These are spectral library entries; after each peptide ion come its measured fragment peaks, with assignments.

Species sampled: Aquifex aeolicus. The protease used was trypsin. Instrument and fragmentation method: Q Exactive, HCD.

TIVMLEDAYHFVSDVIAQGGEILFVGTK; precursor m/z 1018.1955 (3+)
155.07  238
183.15  198
185.17  176
187.14  584 [a2]
201.12  194
215.14  799 [b2]
227.18  168 [int. IL]
243.13  176 [int. LE]
305.18  465 [y3]
314.21  394 [b3]
404.25  344 [y4]
502.25  241
551.32  364 [y5]
664.40  180 [y6]
720.38  187
728.37  177
751.62  231
777.47  235 [y7]
811.39  231 [b14(2+)]
811.88  164
914.49  181
915.49  295
963.55  314 [y9]
1009.53  173
1011.53  218
1020.57  1000 [y10]
1064.44  165
1090.57  163 [y20(2+)]
1131.60  228 [y11-NH3]
1148.63  490 [y11]
1149.62  275
1173.54  163 [b10]
1219.66  660 [y12]
1320.64  333 [b11]
1332.75  186 [y13]
1407.63  309
1419.71  398 [b12]
1621.76  364 [b14]
1720.82  407 [b15]
1833.92  190 [b16]
ID confidence: near certain, 99%